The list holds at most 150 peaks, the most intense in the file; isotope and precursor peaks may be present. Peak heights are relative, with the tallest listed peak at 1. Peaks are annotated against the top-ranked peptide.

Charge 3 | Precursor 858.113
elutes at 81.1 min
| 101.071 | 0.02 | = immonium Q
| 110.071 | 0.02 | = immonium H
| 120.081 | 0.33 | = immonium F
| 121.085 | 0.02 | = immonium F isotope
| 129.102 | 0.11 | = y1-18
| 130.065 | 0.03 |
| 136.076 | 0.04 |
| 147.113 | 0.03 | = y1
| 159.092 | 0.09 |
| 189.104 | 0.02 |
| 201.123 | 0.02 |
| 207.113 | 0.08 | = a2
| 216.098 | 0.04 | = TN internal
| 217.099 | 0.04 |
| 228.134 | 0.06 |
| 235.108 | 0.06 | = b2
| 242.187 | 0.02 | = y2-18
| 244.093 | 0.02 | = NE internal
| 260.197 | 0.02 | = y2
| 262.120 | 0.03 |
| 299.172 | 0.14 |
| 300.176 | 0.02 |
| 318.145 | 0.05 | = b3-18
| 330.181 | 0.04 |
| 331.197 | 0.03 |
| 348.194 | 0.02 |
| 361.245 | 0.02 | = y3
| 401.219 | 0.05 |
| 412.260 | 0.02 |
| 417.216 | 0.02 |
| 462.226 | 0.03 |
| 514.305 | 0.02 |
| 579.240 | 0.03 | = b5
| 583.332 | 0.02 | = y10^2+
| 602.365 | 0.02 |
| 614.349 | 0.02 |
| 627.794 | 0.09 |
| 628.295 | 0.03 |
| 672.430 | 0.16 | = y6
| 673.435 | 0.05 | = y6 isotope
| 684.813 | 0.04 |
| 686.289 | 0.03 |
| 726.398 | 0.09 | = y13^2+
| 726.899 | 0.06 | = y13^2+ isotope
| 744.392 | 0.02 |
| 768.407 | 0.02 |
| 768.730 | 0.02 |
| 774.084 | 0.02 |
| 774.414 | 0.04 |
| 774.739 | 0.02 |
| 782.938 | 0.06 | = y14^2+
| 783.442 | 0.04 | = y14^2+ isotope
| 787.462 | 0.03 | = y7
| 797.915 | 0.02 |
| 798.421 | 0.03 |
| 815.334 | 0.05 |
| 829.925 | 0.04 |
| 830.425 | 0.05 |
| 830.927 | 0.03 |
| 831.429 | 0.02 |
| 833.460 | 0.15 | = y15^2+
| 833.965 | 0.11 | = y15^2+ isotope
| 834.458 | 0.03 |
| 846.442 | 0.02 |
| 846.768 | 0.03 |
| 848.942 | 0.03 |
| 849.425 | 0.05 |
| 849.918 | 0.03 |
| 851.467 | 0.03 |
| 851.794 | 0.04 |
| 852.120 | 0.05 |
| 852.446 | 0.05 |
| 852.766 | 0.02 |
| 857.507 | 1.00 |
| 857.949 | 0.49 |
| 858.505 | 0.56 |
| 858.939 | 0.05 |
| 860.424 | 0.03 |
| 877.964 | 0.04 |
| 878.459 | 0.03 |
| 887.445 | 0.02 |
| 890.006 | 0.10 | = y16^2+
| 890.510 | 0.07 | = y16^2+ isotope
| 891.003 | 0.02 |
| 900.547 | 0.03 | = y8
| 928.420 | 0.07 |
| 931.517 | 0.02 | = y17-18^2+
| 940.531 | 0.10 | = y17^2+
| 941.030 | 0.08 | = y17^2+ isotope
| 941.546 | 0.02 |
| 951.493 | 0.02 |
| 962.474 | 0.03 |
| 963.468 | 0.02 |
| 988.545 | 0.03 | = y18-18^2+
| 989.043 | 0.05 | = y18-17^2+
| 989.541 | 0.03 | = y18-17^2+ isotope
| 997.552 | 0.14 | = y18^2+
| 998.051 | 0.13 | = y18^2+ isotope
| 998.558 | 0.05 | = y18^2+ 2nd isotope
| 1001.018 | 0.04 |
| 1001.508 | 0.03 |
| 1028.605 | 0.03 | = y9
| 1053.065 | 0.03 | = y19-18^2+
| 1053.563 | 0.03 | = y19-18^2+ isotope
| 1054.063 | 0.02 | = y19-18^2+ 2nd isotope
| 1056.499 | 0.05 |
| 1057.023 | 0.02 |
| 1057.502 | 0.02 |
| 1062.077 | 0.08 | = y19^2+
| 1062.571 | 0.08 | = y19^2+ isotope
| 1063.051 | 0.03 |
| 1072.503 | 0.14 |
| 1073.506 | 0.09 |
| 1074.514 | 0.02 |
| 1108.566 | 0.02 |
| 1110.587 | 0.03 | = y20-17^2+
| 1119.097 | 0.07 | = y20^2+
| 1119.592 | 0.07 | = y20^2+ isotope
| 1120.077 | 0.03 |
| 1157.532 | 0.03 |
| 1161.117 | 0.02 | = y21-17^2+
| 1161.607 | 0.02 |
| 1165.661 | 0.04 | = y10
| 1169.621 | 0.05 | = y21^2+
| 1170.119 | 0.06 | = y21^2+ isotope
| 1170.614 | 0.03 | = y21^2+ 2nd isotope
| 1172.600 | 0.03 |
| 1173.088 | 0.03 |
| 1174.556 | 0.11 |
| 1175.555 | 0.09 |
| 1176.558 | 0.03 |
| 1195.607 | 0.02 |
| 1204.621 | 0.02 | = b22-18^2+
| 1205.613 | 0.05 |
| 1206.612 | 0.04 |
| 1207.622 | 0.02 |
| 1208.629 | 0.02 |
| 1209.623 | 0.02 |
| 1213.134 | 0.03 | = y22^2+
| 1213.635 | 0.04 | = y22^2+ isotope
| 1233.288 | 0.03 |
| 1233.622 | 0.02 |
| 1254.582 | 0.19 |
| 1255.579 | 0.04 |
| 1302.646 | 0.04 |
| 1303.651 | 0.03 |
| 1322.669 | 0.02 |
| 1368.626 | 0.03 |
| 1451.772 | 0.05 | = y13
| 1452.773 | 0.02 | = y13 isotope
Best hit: FSTNENTLTLGTQHQLDPLTTLK
Confidence: 99%
Lower-ranked matches: none found
Matched intensity: 37% | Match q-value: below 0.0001 | Neutral mass: 2571.317 Da | Residues whose order the peaks leave open: G11-Q13, P18-T20
Apparently also in the isolation window: LSFNPTQLEEQC[+57.0215]HI, 2+, precursor 858.41. Ions: b2 201.123, b3 348.194, y6 815.334, y7 928.420, y9 1157.532, y10 1254.582, y11 1368.626

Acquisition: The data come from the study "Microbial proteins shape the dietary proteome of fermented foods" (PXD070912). Recorded for this sample: material: tempeh; extract: SDS lysate, S-Trap tryptic peptides. Protease used: trypsin. Which instrument and fragmentation? Orbitrap Exploris 480 and HCD.